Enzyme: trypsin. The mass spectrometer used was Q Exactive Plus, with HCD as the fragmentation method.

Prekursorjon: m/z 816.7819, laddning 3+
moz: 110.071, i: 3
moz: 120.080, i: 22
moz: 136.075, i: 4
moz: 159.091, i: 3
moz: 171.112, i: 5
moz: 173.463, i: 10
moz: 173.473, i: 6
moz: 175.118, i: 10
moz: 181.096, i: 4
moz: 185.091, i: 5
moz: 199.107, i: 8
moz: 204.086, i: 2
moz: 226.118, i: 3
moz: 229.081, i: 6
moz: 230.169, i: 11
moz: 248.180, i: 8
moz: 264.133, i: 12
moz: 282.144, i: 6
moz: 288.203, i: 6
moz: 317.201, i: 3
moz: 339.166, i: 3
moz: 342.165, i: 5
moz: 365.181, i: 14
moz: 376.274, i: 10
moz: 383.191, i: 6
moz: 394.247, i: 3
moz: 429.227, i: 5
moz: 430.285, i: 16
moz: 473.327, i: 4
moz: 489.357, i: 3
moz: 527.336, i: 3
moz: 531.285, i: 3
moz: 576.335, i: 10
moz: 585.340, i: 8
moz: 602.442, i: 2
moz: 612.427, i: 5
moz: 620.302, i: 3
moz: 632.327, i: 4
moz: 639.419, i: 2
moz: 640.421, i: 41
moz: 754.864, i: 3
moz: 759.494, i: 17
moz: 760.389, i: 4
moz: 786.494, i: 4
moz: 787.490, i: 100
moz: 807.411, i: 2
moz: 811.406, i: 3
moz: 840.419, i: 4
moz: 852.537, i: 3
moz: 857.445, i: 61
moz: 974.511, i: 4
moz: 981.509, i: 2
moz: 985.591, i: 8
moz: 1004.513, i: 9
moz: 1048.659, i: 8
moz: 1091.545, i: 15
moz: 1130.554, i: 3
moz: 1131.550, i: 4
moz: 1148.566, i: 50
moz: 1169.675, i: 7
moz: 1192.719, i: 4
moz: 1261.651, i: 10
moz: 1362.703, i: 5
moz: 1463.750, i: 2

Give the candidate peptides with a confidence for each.
- (+229.16)-SLPLFPTTTIGSFPQTNEIR, probability 99%

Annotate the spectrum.
175.118 [y1+] | 288.203 [y2+] | 531.285 [y4+] | 760.389 [y6+] | 857.445 [y7+] | 429.227 [y7++] | 1004.513 [y8+] | 1091.545 [y9+] | 1148.566 [y10+] | 1261.651 [y11+] | 1362.703 [y12+] | 1463.750 [y13+] | 317.201 [b1+] | 430.285 [b2+] | 527.336 [b3+] | 640.421 [b4+] | 787.490 [b5+] | 985.591 [b7+] | 840.419 [y7-NH3+] | 1130.554 [y10-H2O+] | 1131.550 [y10-NH3+] | 1169.675 [b9-H2O+] | 612.427 [a4+] | 759.494 [a5+] | 171.112 [internal IG] | 181.096 [internal PT-H2O] | 199.107 [internal PT] | 226.118 [internal PQ] | 120.080 [Imm-F] | 230.169 [tag ion]

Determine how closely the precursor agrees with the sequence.
Theory gives m/z 816.7827; the error is then -1.0 ppm.